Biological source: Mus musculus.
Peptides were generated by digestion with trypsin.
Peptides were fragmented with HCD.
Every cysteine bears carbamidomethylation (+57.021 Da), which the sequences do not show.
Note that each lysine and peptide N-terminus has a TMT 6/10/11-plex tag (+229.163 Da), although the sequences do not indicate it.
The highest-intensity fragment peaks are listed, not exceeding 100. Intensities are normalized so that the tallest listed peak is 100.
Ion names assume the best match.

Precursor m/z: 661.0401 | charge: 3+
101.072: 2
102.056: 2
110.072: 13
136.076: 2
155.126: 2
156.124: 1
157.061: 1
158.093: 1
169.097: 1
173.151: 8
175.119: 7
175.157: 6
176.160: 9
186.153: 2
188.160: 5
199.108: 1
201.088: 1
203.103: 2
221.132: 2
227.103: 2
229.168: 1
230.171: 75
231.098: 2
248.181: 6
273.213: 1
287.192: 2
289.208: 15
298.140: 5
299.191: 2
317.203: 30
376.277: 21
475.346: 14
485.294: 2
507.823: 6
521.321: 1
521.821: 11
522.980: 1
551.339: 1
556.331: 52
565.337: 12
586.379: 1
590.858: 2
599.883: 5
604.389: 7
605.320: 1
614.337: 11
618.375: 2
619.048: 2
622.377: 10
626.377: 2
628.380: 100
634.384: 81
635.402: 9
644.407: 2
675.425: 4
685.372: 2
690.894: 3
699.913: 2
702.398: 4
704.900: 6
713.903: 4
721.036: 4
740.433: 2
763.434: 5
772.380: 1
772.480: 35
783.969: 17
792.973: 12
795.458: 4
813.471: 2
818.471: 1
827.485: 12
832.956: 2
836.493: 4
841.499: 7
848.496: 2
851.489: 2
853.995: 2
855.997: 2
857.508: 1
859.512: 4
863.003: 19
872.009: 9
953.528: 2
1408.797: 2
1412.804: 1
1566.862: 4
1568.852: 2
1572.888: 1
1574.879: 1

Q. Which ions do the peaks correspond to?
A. 376.277 = y1+ +K | 475.346 = y2+ +V | 604.389 = y3+ +E | 675.425 = y4+ +A | 772.480 = y5+ +P | 832.956 = y11++ | 317.203 = b1+ +S | 485.294 = b3+ +PA | 614.337 = b4+ +E | 685.372 = b5+ +A | 521.821 = b6++ +K | 605.320 = b7++ +S(+79.97) | 586.379 = y3-H2O+ | 841.499 = y6-H3PO4+ | 599.883 = y7-H3PO4++ | 635.402 = y8-H3PO4++ | 783.969 = y11-H3PO4++ | 556.331 = b7-H3PO4++ | 1408.797 = b10-H3PO4+ | 704.900 = b10-H3PO4++ | 289.208 = a1+ | 628.380 = prec-H3PO4+++ | 169.097 = internal PA | 201.088 = internal AE | 298.140 = internal PAE | 102.056 = imm(E) | 230.171 = tag ion

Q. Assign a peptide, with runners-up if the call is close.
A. SPAEAKS(+79.97)PAEVK, firm, 99%

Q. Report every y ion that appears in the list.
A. y1, y2, y3, y4, y5 and y11.